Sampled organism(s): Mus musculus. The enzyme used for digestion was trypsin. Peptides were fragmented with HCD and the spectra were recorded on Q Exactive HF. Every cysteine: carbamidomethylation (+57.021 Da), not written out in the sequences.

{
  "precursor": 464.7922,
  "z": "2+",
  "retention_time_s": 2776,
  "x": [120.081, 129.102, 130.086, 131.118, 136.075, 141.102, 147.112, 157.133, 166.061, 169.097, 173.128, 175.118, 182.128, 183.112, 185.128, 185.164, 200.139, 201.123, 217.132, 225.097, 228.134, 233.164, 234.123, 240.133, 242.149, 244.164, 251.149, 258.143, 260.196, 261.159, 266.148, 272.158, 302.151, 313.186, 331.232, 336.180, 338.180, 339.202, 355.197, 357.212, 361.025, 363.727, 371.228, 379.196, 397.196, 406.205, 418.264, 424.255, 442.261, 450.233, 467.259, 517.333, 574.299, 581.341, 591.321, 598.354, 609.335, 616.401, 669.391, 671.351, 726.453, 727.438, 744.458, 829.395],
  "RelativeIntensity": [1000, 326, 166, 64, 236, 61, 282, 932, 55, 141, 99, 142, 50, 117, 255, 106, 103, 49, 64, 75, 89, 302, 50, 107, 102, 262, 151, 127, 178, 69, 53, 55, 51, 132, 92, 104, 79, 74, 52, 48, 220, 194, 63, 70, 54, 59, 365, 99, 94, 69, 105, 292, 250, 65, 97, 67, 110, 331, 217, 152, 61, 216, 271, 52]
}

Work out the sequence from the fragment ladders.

The precursor ion at m/z 464.7922 carries charge 2+, so its neutral mass is 927.570 Da.

y ions in order from the C-terminus, measured from water plus a proton (19.018):
y1 147.112: +128.094 = K
y2 260.196: +113.084 = L/I
y3 331.232: +71.036 = A
y4 418.264: +87.032 = S
y5 517.333: +99.069 = V
y6 616.401: +99.068 = V
y7 744.458: +128.057 = Q
What remains between the final y ion and the whole peptide (MH+)? 184.12 = a gap that may be A + L/I (this step gives no order)

b fragments, read from the N-terminus, starting with one proton (1.007):
b2 185.128: +184.121 = a gap that may be A + L/I (this step gives no order)
b3 313.186: +128.058 = Q
b 598.354: +285.168 = unidentified residues
b 669.391: +71.037 = A
The whole peptide (MH+ - H2O) lies 241.18 above the last b ion, matching a gap that may be K + L/I (this step gives no order)

That gives [gap 184.121]QVVSALK; these steps do not settle the rest. Read L as L or I.

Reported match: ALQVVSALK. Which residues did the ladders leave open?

AL accounts for the 184.121 gap (calc. 184.121).
Calculated mass 927.575 Da; observed 927.570 Da.

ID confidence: 99%
Annotated peaks:
ion	m/z
y1-H2O	129.102
y1-NH3	130.086
y1	147.112
a2	157.133
b2	185.128
internal QV-CO	200.139
y4-NH3++	201.123
internal QV	228.134
internal VSA-H2O	240.133
internal LQ	242.149
internal VSA	258.143
y2	260.196
internal SAL	272.158
b3	313.186
y3	331.232
internal VVSA	357.212
y7-H2O++	363.727
internal VSAL	371.228
y4	418.264
y5	517.333
b6	598.354
y6	616.401
b7	669.391
y7-H2O	726.453
y7-NH3	727.438
y7	744.458
Looks chimeric with: IHSITGLPPAMQK/3 at m/z 464.92, with b2 251.149, b3 338.180, y5 574.299, b6 609.335, y6 671.351